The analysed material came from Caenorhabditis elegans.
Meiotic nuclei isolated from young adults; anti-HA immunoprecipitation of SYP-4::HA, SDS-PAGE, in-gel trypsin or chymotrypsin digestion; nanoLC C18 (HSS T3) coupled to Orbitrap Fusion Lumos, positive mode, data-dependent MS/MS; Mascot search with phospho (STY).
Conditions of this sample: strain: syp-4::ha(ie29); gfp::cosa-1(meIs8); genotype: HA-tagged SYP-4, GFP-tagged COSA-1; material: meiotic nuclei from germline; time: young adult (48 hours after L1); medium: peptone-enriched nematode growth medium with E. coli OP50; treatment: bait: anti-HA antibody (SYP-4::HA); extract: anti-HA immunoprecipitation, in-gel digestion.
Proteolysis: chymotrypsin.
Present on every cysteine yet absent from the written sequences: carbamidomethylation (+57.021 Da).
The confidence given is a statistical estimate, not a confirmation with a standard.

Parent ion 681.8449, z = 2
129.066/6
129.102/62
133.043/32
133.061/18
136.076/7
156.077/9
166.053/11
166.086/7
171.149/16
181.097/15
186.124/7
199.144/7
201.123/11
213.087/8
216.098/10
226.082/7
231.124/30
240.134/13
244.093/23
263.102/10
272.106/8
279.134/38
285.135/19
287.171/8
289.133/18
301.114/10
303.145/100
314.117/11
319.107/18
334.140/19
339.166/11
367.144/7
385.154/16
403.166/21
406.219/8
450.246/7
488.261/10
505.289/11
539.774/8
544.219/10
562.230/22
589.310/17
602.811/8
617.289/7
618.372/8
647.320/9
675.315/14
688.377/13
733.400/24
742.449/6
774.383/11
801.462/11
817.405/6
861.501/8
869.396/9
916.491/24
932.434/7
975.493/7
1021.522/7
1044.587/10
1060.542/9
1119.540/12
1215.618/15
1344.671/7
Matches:
1. TGCKDIVTGKHF (prob. 0.99)
Formula: C59H95N17O18S
Theoretical neutral mass: 1361.6762 Da
Precursor error: -0.7 ppm
Share of listed intensity explained: 37%
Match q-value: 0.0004
From protein: Adenosylhomocysteinase (ahcy-1, P27604)
Residues: 278-289
Protein's organism: Caenorhabditis elegans
Observed mass: 1361.675 Da
Peptide ends: one end was not made by the enzyme
Residues whose order the peaks leave open: T1-G2, G9-K10
Fragment assignments: C(cam) immonium (133.043), y1 (166.086), y2-H2O (285.135), int. TGK (287.171), y2 (303.145), b3 (319.107), y4 (488.261), b5-H2O (544.219), b5 (562.230), y5 (589.310), y10++ (602.811), a6 (647.320), b6 (675.315), y6 (688.377), b7 (774.383), y7 (801.462), y8 (916.491), y9 (1044.587), b10 (1060.542)